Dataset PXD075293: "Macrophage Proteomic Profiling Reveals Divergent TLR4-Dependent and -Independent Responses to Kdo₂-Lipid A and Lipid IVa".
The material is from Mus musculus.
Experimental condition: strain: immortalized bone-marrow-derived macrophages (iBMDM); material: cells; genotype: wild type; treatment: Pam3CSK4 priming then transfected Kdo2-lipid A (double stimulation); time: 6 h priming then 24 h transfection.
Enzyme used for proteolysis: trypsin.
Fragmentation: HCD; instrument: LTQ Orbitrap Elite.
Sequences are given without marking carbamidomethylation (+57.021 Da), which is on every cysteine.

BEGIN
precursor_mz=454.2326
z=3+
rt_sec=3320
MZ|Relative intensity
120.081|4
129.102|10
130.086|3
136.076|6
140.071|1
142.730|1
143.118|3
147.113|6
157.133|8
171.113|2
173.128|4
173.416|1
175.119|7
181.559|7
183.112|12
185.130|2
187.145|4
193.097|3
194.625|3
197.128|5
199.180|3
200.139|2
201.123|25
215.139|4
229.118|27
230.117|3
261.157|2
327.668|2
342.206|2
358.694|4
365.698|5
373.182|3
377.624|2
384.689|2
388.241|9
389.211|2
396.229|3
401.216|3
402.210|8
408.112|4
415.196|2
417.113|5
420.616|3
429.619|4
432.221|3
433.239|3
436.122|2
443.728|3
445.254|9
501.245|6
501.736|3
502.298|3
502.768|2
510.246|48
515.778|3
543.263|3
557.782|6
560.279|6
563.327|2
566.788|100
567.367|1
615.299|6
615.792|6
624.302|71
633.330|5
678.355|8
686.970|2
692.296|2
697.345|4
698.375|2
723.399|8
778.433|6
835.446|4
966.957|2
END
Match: LDLDTSGVGDGRR [99%]
Chemical formula: C54H93N19O22
Error: +1.3 ppm
Matched intensity: 62%
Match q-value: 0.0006
Source protein: Sialoadhesin (Siglec1, Q62230)
Residues: 608-620
Precursor neutral mass: 1359.676 Da
Order not fixed by the main ion series: D4-T5, G7-D10, G11-R12
Annotation: y1 175.12, y3^2 194.63, a2 201.12, b2 229.12, b3 342.21, y7^2 358.69, y3 388.24, y8^2 402.21, y9-18^2 443.73, y10-18^2 501.25, y10-17^2 501.74, y10^2 510.25, y5-17 543.26, y11-18^2 557.78, y11^2 566.79, y12-18^2 615.30, y12-17^2 615.79, y12^2 624.30, y7-18 698.38